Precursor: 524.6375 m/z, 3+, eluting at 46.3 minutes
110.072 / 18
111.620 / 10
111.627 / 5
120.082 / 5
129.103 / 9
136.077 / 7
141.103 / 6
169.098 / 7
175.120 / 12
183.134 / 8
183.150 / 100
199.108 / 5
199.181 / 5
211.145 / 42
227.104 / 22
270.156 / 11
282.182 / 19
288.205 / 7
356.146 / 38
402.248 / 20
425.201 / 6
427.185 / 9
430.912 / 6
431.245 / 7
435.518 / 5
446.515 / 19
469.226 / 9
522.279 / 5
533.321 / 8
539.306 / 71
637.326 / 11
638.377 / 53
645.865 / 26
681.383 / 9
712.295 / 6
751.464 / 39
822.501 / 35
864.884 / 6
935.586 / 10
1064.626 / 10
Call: PIAPEELALVHNLR
Confidence: 99%
Modified residues: none; Molecular formula: C71H118N20O20; Monoisotopic mass: 1570.8831 Da; Backbone bonds with an ion: 11 of 13; Protein: Small ribosomal subunit protein mS29 (DAP3, P51398); Residues: 281-294; Neutral mass: 1570.891 Da; Stretches of unproven order: P1-I2, P4-E5
Fragment ions: 110.072: immonium H, 141.103: AP-CO internal, 169.098: AP internal, 175.120: y1, 183.150: a2, 199.108: PE-CO internal, 211.145: b2, 227.104: PE internal, 270.156: y4^2, 282.182: b3, 288.205: y2, 356.146: PEE internal, 402.248: y3, 427.185: APEE internal, 430.912: y11^3, 431.245: y11^3 iso1, 522.279: y4-NH3, 539.306: y4, 637.326: b6, 638.377: y5, 645.865: y11^2, 681.383: y12^2, 751.464: y6, 822.501: y7, 935.586: y8, 1064.626: y9

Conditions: Sampled organism(s): Homo sapiens. Fragmentation = HCD.